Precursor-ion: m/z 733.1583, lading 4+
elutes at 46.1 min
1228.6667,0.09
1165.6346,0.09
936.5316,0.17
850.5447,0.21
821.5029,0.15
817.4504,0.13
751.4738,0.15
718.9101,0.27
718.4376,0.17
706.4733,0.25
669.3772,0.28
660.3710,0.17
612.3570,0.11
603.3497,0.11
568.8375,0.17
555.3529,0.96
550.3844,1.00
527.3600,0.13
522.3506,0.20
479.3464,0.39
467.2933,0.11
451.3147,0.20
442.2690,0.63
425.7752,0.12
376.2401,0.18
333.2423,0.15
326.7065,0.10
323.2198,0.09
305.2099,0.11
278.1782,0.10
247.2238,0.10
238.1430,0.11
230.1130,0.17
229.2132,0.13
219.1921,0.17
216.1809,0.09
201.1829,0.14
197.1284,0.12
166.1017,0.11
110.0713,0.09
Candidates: no peptide assigned

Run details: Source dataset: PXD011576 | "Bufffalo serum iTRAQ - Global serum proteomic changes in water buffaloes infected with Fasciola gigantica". Species: Bos taurus. Serum depleted of abundant proteins (ProteoMiner), trypsin digested, iTRAQ 8-plex labelled, pooled, high-pH reversed-phase fractionated; nanoLC C18 on Orbitrap Fusion Lumos, positive DDA. Experimental condition: material: serum; extract: abundant protein depletion (ProteoMiner), tryptic peptides. Proteolysis: trypsin. Fragmented using HCD.